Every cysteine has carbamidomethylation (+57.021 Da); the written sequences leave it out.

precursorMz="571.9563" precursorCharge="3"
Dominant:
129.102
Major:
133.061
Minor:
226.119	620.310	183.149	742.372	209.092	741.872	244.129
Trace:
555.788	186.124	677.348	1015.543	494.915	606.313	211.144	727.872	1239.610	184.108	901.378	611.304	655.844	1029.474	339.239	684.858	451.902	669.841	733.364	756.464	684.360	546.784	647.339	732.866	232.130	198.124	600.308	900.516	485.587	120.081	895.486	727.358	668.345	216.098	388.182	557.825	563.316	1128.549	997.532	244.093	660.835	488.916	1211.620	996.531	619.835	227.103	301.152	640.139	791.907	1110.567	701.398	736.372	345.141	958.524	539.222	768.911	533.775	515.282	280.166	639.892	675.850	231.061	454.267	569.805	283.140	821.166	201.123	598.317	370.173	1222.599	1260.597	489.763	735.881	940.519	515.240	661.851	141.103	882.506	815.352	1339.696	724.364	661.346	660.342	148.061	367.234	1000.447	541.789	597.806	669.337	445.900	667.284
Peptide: DKPIKSFQGHTNEVN (fairly confident)
Theoretical neutral mass: 1712.8482 Da | Precursor mass error: -0.7 ppm | Share of listed intensity explained: 31% | Bond coverage: 6 of 14 | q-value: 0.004 | From protein: F-box-like/WD repeat-containing protein TBL1XR1 (LOC113492719, A0A7E5VCX7) | Protein's organism: Trichoplusia ni | Stretches of unproven order: D1-K2, P3-I4, K5-H10, T11-N12
Peaks accounted for: y1 = 133.061 | y2 = 232.130 | y11 = 1260.597 | b2 = 244.129 | b4 = 454.267 | b10^2+ = 569.805 | b12^2+ = 677.348 | b13^2+ = 741.872 | y13-17^2+ = 727.358 | b2-18 = 226.119 | b2-17 = 227.103 | b12-18^2+ = 668.345 | b13-18^2+ = 732.866 | b13-17^2+ = 733.364 | KPI internal = 339.239 | TNE internal = 345.141 | PIKSFQ internal = 701.398 | Imm-F = 120.081 | b13^2+ M+1 = 742.372

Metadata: Sample source (organism): Trichoplusia ni. Experimental condition: strain: High Five cells; material: purified recombinant human UBR4/KCMF1/CALM1 complex with copurified insect proteins; extract: HisTrap affinity and size-exclusion purification. Digestion was done with Asp-N. The measurements used Orbitrap Exploris 480 as the mass spectrometer and HCD for fragmentation.